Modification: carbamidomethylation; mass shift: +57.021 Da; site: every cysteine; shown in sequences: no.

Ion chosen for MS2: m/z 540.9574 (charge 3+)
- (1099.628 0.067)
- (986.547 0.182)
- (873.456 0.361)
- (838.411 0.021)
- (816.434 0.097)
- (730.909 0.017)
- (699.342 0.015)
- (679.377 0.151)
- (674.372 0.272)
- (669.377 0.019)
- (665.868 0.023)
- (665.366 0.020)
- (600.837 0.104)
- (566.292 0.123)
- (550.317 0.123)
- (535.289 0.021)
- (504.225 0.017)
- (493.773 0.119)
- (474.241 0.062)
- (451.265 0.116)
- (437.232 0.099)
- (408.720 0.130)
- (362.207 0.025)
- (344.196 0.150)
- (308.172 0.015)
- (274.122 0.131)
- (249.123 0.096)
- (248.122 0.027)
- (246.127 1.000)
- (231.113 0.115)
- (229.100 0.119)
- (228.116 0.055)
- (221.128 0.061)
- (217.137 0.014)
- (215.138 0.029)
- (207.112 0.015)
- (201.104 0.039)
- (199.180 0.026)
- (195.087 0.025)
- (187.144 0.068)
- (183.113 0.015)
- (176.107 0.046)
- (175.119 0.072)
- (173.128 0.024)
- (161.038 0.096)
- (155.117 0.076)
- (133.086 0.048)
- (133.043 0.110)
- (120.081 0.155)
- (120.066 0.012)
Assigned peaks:
mz,ion
120.081,imm. F
133.043,a1
175.119,y1
187.144,internal TL-CO
195.087,internal GH
215.138,internal TL
221.128,internal FT-CO
231.113,internal FT-H2O
246.127,a2
249.123,internal FT
274.122,b2
308.172,internal LGH
344.196,internal IFT-H2O
362.207,internal IFT
408.720,y6²⁺
437.232,y7²⁺
451.265,y3
493.773,y8²⁺
504.225,b4-H2O
550.317,y9²⁺
566.292,y4
600.837,y10²⁺
665.366,y11-H2O²⁺
665.868,y11-H2O²⁺ 13C
674.372,y11²⁺
679.377,y5
730.909,y12²⁺
816.434,y6
873.456,y7
986.547,y8
1099.628,y9
Possible sequences:
* CIFTLLGHLDYIR (99%)
PTMs: only the fixed ones
Chemical formula: C75H117N19O19S
Calculated monoisotopic mass: 1619.8494 Da
Mass error: +0.6 ppm
Matched intensity: 84%
Protein match: Coatomer subunit alpha (NEZAVI_LOCUS3146, A0A9P0H3A2)
Residues: 85-97
Species: Nezara viridula
Measured neutral mass: 1619.850 Da
Residues the ladder does not order: Y11-I12

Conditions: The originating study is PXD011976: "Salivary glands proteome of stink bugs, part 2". The analysed material came from Nezara viridula. Recorded for this sample: material: salivary glands; sex and stage: mature female; extract: soluble protein extract, trypsin digest. Protein digestion was performed with trypsin. MS used: Q Exactive Plus.